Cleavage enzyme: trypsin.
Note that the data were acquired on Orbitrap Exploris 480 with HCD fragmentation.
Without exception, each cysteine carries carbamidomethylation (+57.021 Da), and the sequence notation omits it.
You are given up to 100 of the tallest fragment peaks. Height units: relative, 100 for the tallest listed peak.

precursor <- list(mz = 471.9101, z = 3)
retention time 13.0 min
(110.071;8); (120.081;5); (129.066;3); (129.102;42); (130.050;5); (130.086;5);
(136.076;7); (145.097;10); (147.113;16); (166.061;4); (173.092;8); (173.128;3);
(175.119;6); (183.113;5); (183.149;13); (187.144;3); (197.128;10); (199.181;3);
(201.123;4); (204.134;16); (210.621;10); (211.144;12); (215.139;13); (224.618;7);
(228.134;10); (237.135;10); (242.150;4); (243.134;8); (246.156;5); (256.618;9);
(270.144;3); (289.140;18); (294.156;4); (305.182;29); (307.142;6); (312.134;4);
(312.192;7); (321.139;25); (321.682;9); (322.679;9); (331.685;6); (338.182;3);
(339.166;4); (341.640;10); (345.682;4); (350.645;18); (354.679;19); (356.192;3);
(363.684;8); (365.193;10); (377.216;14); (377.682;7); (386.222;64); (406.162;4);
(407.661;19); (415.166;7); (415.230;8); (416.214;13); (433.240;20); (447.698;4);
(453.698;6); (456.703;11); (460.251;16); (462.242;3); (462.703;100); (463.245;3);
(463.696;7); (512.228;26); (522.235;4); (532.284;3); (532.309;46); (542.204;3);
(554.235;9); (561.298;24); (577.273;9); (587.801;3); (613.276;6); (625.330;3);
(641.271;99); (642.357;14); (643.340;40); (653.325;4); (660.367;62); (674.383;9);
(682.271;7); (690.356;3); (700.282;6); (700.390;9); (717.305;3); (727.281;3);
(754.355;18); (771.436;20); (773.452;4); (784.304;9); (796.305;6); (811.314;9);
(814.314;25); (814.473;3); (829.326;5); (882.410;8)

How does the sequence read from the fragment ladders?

Given a precursor m/z of 471.9101 and a charge of 3+, the neutral mass equals 1412.708 Da.

y series, C-terminal end first, starting from the mass of water plus a proton (19.018):
y1 147.113: +128.095 = K
y2 204.134: +57.021 = G
y3 305.182: +101.048 = T
y4 433.240: +128.058 = Q
y5 532.309: +99.069 = V
y6 660.367: +128.058 = Q
y7 773.452: +113.085 = L/I
Between the last y ion and the whole peptide (MH+): 640.26 = a gap, left open

From a start of one proton (1.007), the b ions read from the N-terminal end:
b2 237.135: +236.128 = maybe H + V; order not shown
b3 294.156: +57.021 = G
b4 365.193: +71.037 = A
b5 512.228: +147.035 = M(+15.99)
b6 641.271: +129.043 = E
b7 754.355: +113.084 = L/I
b8 882.410: +128.055 = Q

Combined: [gap 236.128]GAM(+15.99)ELQVQTGK. These steps give only the mass of each gap. I and L are not distinguished.

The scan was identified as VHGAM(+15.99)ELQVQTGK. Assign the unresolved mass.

236.128 Da is VH, whose residues add up to 236.127.
Total: 1412.708 Da calculated, 1412.708 Da from the precursor.

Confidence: 0.99
Peaks accounted for:
  110.07 imm. H
  129.07 int(GA)
  129.10 y_1-H2O
  130.09 y_1-NH3
  147.11 y_1
  204.13 y_2
  215.14 int(EL-CO)
  228.13 int(QV)
  237.14 b_2
  242.15 int(LQ)
  243.13 int(EL)
  256.62 b_5++
  294.16 b_3
  305.18 y_3
  312.13 b_6-H2O++
  321.14 b_6++
  321.68 y_6-H2O++
  356.19 int(QVQ)
  365.19 b_4
  377.68 b_7++
  415.23 y_4-H2O
  416.21 y_4-NH3
  433.24 y_4
  512.23 b_5
  532.31 y_5
  577.27 b_6-CH4SO
  613.28 a_6
  641.27 b_6
  642.36 y_6-H2O
  643.34 y_6-NH3
  660.37 y_6
  690.36 b_7-CH4SO
  754.36 b_7
  773.45 y_7
  882.41 b_8